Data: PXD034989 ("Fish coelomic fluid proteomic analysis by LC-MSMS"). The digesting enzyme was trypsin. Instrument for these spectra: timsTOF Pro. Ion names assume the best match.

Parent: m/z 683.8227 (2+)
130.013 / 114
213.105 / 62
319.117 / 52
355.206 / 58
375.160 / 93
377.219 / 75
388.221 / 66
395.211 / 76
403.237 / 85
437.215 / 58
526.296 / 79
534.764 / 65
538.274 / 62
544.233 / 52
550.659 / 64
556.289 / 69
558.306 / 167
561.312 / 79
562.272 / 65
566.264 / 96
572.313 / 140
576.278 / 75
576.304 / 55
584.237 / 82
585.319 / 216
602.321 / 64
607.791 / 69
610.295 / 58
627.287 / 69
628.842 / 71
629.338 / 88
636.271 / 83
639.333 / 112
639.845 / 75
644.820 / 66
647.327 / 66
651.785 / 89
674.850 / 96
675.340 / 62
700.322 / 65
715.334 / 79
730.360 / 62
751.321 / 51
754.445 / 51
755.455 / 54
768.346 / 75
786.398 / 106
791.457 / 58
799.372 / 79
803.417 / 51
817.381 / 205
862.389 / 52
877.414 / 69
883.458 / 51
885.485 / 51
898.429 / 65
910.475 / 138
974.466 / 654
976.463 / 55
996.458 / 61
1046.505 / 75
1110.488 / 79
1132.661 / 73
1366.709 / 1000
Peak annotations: {"572.313": "y5", "877.414": "y8", "974.466": "y9", "910.475": "y9-CH4SO", "375.160": "b4-H2O"}
Best hit: YASAPM[Oxidation]SAPQATR [highly likely, 90%]
Mods: oxidation on M6
Monoisotopic mass: 1365.6347 Da
Mass error: -2.8 ppm
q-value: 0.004